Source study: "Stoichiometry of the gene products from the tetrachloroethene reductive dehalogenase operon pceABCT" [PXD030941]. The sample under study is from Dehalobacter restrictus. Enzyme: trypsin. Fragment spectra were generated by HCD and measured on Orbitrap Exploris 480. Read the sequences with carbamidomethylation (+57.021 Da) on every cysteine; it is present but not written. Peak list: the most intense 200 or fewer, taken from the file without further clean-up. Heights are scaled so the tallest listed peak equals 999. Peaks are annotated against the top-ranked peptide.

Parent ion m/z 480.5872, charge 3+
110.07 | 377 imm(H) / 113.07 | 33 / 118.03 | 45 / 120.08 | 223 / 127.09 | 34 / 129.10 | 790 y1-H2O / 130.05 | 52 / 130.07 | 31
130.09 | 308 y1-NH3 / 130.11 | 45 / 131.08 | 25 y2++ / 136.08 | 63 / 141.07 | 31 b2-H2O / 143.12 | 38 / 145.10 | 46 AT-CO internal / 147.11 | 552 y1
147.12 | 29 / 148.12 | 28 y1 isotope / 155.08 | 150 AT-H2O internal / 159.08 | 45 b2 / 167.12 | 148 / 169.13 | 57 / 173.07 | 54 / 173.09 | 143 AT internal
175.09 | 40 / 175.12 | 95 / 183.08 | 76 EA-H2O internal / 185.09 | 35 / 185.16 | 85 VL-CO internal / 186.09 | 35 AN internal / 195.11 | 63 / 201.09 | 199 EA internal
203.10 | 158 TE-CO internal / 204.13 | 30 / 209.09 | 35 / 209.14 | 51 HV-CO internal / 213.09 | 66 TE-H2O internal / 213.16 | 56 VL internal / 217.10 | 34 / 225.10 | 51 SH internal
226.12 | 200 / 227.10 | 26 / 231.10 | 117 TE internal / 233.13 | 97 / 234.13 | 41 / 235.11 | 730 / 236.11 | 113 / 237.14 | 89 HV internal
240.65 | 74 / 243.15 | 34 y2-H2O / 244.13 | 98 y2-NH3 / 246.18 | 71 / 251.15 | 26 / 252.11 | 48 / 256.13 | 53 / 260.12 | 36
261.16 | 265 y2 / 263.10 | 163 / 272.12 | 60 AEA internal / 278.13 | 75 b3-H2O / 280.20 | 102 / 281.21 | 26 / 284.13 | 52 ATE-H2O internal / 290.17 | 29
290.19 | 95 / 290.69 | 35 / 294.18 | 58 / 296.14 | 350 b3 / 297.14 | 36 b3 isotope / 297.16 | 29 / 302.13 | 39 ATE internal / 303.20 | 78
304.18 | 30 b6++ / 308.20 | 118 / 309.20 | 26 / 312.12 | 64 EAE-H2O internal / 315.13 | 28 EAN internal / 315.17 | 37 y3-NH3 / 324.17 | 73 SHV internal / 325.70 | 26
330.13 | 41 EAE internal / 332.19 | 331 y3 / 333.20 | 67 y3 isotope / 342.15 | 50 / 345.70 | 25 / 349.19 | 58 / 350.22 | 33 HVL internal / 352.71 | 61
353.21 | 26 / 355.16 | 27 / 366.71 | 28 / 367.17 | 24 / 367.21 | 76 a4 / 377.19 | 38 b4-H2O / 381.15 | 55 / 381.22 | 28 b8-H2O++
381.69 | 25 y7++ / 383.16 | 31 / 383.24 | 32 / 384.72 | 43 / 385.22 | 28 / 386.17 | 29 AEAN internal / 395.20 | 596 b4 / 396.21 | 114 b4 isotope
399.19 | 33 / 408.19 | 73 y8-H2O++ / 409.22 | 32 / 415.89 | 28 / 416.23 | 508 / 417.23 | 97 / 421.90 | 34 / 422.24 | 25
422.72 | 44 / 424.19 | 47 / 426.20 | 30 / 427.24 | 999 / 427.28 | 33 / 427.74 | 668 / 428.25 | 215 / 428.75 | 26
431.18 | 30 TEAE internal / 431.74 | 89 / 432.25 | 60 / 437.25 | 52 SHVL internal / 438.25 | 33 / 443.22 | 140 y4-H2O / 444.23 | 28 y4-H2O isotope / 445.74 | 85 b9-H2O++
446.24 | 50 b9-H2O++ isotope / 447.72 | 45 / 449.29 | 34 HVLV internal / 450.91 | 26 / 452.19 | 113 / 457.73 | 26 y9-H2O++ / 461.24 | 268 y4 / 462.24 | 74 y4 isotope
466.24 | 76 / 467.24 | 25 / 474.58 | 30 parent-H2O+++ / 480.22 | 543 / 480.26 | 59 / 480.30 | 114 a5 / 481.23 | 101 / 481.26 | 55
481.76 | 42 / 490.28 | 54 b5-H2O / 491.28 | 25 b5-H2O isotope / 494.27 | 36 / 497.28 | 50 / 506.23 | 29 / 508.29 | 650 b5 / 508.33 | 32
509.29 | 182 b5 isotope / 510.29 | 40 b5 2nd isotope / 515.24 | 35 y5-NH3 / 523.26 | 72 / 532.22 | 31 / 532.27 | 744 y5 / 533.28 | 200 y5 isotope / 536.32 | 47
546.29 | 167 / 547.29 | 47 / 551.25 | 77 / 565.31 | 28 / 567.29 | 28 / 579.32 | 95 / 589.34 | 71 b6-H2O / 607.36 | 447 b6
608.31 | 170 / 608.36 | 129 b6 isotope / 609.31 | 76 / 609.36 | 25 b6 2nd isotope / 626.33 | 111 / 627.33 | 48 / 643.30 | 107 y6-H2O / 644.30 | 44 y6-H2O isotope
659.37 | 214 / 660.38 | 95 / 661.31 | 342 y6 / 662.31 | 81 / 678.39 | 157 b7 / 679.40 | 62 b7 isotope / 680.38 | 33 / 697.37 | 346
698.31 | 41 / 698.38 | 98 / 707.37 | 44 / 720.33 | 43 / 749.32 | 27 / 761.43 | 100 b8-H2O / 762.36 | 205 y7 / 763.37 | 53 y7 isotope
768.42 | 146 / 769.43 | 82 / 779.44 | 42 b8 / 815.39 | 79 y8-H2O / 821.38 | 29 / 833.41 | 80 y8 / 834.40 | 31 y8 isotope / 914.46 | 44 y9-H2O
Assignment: ASHVLVATEAEANK
P(correct): 99%
Next best: none found
Theoretical neutral mass: 1438.7416 Da
Error: -1.3 ppm
Bond coverage: 12 of 13
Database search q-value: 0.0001
Protein match: Peptidylprolyl isomerase (GQ588_01170, A0A857DDR3)
Neutral mass: 1438.740 Da
Residues whose order the peaks leave open: A1-S2
Probably mixed in: DFAENHVK, 2+, precursor 480.23. Ions: y2 = 246.18, b2 = 263.10, y3 = 383.24, y4 = 497.28, y5 = 626.33, y6 = 697.37